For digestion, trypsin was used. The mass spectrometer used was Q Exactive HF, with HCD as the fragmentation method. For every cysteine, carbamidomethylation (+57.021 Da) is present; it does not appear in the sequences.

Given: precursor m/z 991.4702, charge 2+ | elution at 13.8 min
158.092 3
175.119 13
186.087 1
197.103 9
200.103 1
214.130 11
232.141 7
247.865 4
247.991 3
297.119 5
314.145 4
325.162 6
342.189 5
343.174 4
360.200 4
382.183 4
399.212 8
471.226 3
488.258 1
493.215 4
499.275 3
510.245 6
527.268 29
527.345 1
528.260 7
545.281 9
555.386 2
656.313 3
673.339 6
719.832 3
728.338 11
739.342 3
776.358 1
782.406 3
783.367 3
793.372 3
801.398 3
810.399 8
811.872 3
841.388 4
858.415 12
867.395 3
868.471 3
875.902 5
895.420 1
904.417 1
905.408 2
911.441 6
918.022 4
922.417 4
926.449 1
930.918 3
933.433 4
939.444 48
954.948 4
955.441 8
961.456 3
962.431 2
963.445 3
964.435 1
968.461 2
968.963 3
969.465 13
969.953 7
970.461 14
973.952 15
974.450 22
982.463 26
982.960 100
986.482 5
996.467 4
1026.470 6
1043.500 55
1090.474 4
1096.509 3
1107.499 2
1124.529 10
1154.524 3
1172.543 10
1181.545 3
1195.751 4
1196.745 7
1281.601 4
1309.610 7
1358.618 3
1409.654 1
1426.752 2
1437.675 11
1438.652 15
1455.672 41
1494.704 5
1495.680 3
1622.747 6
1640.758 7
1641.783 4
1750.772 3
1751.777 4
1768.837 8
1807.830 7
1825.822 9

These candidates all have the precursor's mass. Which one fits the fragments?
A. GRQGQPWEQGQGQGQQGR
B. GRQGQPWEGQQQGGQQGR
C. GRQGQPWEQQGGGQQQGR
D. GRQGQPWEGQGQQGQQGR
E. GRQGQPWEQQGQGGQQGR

The answer is D.

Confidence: high
Matched peaks: 158.092 [y1-NH3] | 175.119 [y1] | 186.087 [internal QG] | 197.103 [b2-NH3] | 214.130 [b2] | 232.141 [y2] | 314.145 [internal QGQ] | 325.162 [b3-NH3] | 342.189 [b3] | 343.174 [y3-NH3] | 360.200 [y3] | 382.183 [b4-NH3] | 399.212 [b4] | 471.226 [y4-NH3] | 488.258 [y4] | 499.275 [a5] | 510.245 [b5-NH3] | 527.268 [b5] | 528.260 [y5-NH3] | 545.281 [y5] | 656.313 [y6-NH3] | 673.339 [y6] | 719.832 [y13-NH3^2] | 728.338 [y13^2] | 739.342 [b14-NH3^2] | 782.406 [a7] | 783.367 [y14-H2O^2] | 793.372 [b7-NH3] | 801.398 [y7] | 810.399 [b7] | 811.872 [b15^2] | 841.388 [y8-NH3] | 858.415 [y8] | 867.395 [b16-NH3^2] | 875.902 [b16^2] | 895.420 [b17-H2O^2] | 904.417 [b17^2] | 922.417 [b8-NH3] | 939.444 [b8] | 969.465 [y9-NH3] | 970.461 [y9-NH3 iso1] | 982.463 [prec-H2O^2] | 982.960 [prec-NH3^2] | 986.482 [y9] | 996.467 [b9] | 1026.470 [y10-NH3] | 1043.500 [y10] | 1107.499 [b10-NH3] | 1124.529 [b10] | 1154.524 [y11-H2O] | 1172.543 [y11] | 1181.545 [b11] | 1309.610 [b12] | 1358.618 [y12] | 1437.675 [b13] | 1438.652 [y13-NH3] | 1455.672 [y13] | 1494.704 [b14] | 1622.747 [b15] | 1640.758 [y15] | 1751.777 [y16-NH3] | 1768.837 [y16] | 1807.830 [b17]